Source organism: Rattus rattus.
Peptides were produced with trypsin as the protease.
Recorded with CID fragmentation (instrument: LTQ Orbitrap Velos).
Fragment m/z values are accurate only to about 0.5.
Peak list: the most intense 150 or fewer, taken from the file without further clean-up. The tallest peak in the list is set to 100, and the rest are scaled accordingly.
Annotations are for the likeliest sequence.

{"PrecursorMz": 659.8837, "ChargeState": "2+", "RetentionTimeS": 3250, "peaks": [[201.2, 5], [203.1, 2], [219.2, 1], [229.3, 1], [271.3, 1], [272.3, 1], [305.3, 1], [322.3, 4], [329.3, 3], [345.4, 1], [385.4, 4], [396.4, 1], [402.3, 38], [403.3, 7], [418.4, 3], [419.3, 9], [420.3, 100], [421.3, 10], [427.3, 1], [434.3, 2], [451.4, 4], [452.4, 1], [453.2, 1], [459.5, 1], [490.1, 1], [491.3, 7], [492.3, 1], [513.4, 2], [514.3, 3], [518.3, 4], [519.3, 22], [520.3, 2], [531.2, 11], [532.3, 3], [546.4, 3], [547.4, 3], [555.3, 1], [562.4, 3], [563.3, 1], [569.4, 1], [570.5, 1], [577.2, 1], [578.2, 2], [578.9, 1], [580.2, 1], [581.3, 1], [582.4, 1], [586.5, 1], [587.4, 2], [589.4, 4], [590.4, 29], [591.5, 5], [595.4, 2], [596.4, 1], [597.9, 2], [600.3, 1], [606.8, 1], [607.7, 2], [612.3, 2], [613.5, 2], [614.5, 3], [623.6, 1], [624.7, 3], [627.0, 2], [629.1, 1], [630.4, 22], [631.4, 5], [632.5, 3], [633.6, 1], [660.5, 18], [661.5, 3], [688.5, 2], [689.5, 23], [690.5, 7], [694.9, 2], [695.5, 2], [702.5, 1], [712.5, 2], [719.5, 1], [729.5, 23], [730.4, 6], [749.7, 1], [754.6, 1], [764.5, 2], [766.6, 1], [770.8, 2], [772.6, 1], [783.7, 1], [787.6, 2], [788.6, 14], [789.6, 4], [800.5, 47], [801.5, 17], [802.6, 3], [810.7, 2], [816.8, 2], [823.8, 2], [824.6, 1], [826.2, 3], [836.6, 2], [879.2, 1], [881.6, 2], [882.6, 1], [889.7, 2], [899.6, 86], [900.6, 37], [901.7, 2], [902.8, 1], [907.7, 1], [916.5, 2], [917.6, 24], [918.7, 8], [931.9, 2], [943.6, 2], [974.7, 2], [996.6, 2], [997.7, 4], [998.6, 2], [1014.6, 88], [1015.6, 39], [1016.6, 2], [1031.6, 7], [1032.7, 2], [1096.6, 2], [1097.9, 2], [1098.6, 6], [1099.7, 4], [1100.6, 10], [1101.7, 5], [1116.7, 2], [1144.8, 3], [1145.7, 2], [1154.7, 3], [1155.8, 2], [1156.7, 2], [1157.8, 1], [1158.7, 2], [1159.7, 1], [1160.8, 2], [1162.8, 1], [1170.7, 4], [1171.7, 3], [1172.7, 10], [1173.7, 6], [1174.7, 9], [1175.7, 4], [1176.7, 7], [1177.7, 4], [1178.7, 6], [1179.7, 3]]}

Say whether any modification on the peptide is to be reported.
Yes; an iTRAQ 8-plex tag on the N-terminus.

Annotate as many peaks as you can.
y_4 at 402.3 | y_5 at 531.2 | y_6 at 630.4 | y_7 at 729.5 | y_8 at 800.5 | y_9 at 899.6 | b_1 at 420.3 | b_2 at 519.3 | b_3 at 590.4 | b_4 at 689.5 | b_5 at 788.6 | b_6 at 917.6 | b_7 at 974.7 | b_8 at 1031.6 | b_9 at 1144.8 | y_5-H2O at 513.4 | y_5-NH3 at 514.3 | y_7-NH3 at 712.5 | a_2 at 491.3 | a_3 at 562.4 | y_4+i at 403.3 | b_1+i at 421.3 | b_2+i at 520.3 | y_5+i at 532.3 | b_3+i at 591.5 | y_6+i at 631.4 | b_4+i at 690.5 | y_7+i at 730.4 | b_5+i at 789.6 | y_8+i at 801.5 | y_9+i at 900.6 | b_6+i at 918.7 | b_8+i at 1032.7 | b_9+i at 1145.7

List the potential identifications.
[iTRAQ8plex]-DVAVVEGGLR (prob. 0.99)

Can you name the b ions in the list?
b1, b2, b3, b4, b5, b6, b7, b8 and b9.

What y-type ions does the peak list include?
y4, y5, y6, y7, y8 and y9.

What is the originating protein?
SKI2 subunit of superkiller complex (Skic2, A0ABK0KVJ4, Rattus norvegicus), residues 990 to 999 (shared; other genes: 1).

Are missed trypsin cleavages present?
Zero.